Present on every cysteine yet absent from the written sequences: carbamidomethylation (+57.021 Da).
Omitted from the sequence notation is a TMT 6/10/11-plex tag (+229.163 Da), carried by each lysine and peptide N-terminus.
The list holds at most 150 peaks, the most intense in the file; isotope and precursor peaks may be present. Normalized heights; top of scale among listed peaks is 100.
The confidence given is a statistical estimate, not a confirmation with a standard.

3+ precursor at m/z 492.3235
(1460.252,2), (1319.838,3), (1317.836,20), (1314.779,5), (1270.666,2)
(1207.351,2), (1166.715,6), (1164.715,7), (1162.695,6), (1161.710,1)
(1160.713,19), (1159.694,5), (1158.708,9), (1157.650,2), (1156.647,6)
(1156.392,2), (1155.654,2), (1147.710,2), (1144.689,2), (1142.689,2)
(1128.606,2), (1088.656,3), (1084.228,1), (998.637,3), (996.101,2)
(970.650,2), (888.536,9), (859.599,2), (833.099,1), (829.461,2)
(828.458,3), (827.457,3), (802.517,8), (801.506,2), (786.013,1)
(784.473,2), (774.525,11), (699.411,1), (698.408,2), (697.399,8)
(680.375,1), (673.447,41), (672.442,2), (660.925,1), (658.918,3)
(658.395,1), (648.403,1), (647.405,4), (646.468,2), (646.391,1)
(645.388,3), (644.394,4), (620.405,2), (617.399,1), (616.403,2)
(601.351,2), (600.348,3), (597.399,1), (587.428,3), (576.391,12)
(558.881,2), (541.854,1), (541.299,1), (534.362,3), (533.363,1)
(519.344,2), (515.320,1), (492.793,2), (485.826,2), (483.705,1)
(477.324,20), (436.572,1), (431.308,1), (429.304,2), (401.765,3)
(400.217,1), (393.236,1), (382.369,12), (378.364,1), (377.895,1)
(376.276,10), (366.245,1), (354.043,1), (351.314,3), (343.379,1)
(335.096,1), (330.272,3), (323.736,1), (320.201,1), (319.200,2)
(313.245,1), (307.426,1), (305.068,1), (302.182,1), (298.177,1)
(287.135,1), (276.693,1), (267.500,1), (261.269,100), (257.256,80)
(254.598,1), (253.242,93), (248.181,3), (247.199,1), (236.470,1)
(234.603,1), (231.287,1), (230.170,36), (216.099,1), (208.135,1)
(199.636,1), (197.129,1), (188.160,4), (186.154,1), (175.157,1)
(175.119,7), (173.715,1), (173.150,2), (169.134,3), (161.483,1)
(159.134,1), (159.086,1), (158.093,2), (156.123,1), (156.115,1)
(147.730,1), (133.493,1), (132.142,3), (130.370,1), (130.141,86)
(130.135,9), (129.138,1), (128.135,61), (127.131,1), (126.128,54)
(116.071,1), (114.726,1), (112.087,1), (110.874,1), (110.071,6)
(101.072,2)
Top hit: KSQPVTK [99%]
PTMs: only the fixed ones | Formula: C58[13C]12H122N13[15N]3O17 | Error: -0.1 ppm | Matched intensity: 40% | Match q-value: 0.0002 | Taxon: Mytilus galloprovincialis | Neutral mass: 1473.949 Da | Stretches of unproven order: none
Peak assignments:
- 376.276: y1
- 477.324: y2
- 576.391: y3
- 673.447: y4
- 801.506: y5
- 888.536: y6
- 587.428: b1
- 802.517: b3
- 401.765: b3++
- 998.637: b5
- 784.473: y5-NH3
- 646.468: a2
- 774.525: a3
- 970.650: a5
- 101.072: immonium Q
- 230.170: intact tag
- 126.128: reporter
- 127.131: reporter
- 128.135: reporter
- 129.138: reporter
- 130.135: reporter
- 130.141: reporter

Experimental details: Sample source (organism): Mytilus galloprovincialis. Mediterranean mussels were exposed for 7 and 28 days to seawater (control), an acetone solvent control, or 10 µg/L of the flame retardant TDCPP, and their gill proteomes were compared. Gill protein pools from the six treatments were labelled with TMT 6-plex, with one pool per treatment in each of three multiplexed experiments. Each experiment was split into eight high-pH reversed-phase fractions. Conditions of this sample: run type: fraction series; material: gills; mixed conditions: control, solvent control (acetone) and TDCPP 10 µg/L at 7 and 28 days; extract: high pH reversed-phase peptide fraction; fraction: fraction 7. Digestion was done with trypsin. Source instrument: LTQ Orbitrap Elite.